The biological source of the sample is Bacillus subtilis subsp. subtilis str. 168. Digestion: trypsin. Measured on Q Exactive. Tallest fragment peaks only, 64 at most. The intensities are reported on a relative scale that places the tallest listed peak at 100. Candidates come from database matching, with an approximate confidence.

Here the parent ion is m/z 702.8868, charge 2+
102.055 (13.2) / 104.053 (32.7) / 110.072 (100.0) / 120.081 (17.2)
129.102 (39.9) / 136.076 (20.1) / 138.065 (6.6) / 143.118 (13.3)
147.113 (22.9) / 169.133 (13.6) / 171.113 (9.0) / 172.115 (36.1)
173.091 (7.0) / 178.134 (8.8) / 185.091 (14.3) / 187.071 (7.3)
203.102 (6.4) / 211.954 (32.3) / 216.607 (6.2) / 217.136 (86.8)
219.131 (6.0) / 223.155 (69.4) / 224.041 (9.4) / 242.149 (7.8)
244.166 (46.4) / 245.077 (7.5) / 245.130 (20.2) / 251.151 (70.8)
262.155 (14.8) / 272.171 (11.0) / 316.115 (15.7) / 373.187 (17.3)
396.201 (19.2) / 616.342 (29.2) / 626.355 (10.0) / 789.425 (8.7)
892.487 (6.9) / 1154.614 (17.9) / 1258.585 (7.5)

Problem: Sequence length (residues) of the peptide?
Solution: The peptide is 11 residues long.

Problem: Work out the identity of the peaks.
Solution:
mz,ion
110.072,H immonium
251.151,b(2)+
223.155,a(2)+
244.166,y(2)+
129.102,y(1)-H2O+
616.342,y(5)+
147.113,y(1)+
136.076,Y immonium
396.201,b(3)-H2O+
1154.614,y(9)+
373.187,int(PFQ)
120.081,F immonium
626.355,b(5)+
789.425,b(6)+
892.487,y(7)+

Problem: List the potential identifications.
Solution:
* HLYVLYPFQPK: firm

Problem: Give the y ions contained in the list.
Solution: y1, y2, y5, y7 and y9.

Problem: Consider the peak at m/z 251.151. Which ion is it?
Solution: m/z 251.151 corresponds to b(2)+, i.e. the first 2 residues (HL), charge 1+.

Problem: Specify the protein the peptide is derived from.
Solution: TPR repeat-containing protein YsoA (ysoA, P94569), residues 269 to 279.